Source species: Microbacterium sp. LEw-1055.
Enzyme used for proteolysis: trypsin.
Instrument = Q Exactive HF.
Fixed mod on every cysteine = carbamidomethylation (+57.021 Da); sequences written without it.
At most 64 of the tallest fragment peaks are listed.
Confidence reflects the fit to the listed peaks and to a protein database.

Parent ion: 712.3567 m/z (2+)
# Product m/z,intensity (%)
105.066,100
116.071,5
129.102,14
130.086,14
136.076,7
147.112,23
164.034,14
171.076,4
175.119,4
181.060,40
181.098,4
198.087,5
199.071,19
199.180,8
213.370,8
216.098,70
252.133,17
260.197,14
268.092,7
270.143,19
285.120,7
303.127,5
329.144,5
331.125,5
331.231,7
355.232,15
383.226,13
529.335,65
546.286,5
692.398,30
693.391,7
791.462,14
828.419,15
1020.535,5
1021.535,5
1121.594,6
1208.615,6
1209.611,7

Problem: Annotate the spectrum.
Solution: 147.11 [y1], 260.20 [y2], 331.23 [y3], 529.34 [y5], 692.40 [y6], 791.46 [y7], 1020.54 [y9], 1121.59 [y10], 1208.62 [y11], 216.10 [b2], 303.13 [b3], 129.10 [y1-18], 130.09 [y1-17], 198.09 [b2-18], 199.07 [b2-17], 285.12 [b3-18], 252.13 [PTA-18 internal], 270.14 [PTA internal], 329.14 [NDV internal], 331.13 [TND internal], 383.23 [PTAI internal], 136.08 [immonium Y], 1021.54 [y9 M+1], 1209.61 [y11 M+1]

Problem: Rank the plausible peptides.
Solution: SQSTNDVYPTAIK (confidence 99%)

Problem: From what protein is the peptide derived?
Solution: Aspartate ammonia-lyase (aspA, A0A147EXX7, Microbacterium testaceum), residues 144 to 156.

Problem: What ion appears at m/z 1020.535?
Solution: m/z 1020.535 is labelled y9, which refers to the last 9 residues (NDVYPTAIK), charge 1+.

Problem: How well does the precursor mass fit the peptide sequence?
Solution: Theoretical m/z 712.3568; mass error -0.2 ppm.